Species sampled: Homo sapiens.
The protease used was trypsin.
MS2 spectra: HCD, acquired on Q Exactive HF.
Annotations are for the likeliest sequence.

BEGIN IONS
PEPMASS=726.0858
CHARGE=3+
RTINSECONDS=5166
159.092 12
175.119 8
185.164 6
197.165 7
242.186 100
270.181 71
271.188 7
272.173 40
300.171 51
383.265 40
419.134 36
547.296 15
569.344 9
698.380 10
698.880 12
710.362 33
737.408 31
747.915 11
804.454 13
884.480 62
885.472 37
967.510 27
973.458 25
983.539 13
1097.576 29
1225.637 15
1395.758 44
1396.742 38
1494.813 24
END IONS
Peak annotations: 175.12 (y1) | 272.17 (y2) | 737.41 (y6) | 884.48 (y7) | 983.54 (y8) | 1097.58 (y9) | 1225.64 (y10) | 1395.76 (y12) | 698.38 (y12++) | 1494.81 (y13) | 747.92 (y13++) | 804.45 (y14++) | 270.18 (b2) | 383.27 (b3) | 569.34 (b4) | 242.19 (a2) | 300.17 (int. LW) | 159.09 (imm W) | 698.88 (y12++ 13C)
ID: (+57.02)-VLLWLVGLQNVFSHQLPR
Confidence in the match: likely, 70%
Runners-up: something unlisted [unlikely, 30%]
Observed mass: 2175.236 Da